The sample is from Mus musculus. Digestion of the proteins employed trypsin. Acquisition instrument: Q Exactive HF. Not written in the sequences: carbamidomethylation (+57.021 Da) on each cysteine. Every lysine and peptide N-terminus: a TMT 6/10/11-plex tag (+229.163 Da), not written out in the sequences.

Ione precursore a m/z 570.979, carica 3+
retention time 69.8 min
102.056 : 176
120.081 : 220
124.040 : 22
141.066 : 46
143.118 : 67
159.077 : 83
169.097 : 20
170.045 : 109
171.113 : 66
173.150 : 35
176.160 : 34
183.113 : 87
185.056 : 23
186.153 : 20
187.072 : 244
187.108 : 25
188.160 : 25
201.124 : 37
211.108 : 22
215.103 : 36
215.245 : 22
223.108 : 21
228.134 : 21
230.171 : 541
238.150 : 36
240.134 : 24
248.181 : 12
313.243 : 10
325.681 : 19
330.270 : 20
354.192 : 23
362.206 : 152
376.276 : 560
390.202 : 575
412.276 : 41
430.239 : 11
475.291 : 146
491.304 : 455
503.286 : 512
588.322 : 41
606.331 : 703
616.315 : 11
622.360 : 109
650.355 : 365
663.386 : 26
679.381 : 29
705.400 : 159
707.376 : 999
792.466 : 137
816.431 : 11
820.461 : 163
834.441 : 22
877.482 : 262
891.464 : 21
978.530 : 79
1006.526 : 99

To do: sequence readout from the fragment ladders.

Precursor (3+) at m/z 570.979: neutral mass 1709.915 Da.

y series, read from the C-terminus, beginning at water plus a proton (19.018):
y1 376.276: +357.258 = K(+229.16)
y2 491.304: +115.028 = D
y3 606.331: +115.027 = D
y4 705.400: +99.069 = V
y5 834.441: +129.041 = E
y6 891.464: +57.023 = G
Difference between MH+ and the last y ion: 819.46 = a gap, left open

b ladder from the N-terminus, baseline proton = 1.007:
b1 390.202: +389.195 = C(+57.02) with the terminal +229.16
b2 503.286: +113.084 = L/I
b3 650.355: +147.069 = F
b4 707.376: +57.021 = G
b5 820.461: +113.085 = L/I
b6 877.482: +57.021 = G
b7 1006.526: +129.044 = E

The peptide that matches is CLFGLGEVDDK, with a calculated mass of 1709.906 Da. Caveat: nothing in these steps tells L from I.

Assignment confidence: 0.99
Interpreted peaks:
102.06 immonium E
120.08 immonium F
143.12 int. GL-CO
159.08 int. GE-CO
171.11 int. GL
187.07 int. GE
187.11 int. VD-CO
215.10 int. VD
228.13 int. GLG
230.17 tag ion
362.21 a1
376.28 y1
390.20 b1
475.29 a2
491.30 y2
503.29 b2
588.32 y3-H2O
606.33 y3
622.36 a3
650.36 b3
679.38 a4
705.40 y4
707.38 b4
792.47 a5
816.43 y5-H2O
820.46 b5
834.44 y5
877.48 b6
891.46 y6
978.53 a7
1006.53 b7